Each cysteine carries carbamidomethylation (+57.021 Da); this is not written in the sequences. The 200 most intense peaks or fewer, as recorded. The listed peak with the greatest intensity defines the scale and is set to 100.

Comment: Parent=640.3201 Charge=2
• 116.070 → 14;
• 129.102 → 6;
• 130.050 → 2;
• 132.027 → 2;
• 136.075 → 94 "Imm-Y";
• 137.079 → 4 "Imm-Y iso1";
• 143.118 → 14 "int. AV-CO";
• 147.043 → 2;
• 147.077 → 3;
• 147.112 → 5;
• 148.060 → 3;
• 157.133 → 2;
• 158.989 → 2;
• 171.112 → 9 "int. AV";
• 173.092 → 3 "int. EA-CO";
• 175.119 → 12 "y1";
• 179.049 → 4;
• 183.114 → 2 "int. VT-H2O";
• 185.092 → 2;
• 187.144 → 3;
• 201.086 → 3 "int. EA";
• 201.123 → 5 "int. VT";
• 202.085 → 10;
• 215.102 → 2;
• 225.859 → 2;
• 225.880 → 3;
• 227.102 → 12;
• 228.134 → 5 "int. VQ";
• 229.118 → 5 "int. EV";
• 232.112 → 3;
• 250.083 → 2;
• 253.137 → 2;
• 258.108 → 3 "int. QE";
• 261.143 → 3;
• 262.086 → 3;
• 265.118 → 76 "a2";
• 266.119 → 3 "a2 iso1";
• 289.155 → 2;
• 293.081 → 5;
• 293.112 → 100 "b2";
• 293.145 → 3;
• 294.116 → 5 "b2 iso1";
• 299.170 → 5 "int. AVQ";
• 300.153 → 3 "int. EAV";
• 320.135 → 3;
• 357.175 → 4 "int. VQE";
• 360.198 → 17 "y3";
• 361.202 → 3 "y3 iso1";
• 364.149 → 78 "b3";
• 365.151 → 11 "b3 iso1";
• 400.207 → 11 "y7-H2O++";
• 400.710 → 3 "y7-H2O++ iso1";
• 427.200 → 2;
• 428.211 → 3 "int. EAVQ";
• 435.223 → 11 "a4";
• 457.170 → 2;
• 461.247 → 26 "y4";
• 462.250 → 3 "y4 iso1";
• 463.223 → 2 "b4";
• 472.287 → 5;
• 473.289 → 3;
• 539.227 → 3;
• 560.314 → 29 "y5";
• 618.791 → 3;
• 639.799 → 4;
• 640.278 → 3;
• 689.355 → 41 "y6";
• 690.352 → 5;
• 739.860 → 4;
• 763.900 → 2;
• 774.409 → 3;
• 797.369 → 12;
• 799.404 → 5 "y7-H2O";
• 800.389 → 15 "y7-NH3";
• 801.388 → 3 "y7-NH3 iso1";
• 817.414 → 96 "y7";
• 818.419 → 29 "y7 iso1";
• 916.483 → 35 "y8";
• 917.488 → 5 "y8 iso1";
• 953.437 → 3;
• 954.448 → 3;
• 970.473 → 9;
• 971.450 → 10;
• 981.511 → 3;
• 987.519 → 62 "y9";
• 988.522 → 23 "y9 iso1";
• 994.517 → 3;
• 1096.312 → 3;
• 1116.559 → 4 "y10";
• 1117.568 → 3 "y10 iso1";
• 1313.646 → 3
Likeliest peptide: YEAVQEVTGQR - 0.99
Monoisotopic mass: 1278.6204 Da
Precursor error: +4.1 ppm
Share of listed intensity explained: 82%
Backbone bonds with an ion: 9 of 10
Neutral mass: 1278.626 Da
Stretches of unproven order: G9-Q10

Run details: Sample: Homo sapiens. The sample: material: urine; clinical group: healthy; extract: protein fraction (ultrafiltration retentate, digested); fraction: fraction 3-5; method: LC-MS/MS, Q Exactive. Acquired with HCD fragmentation.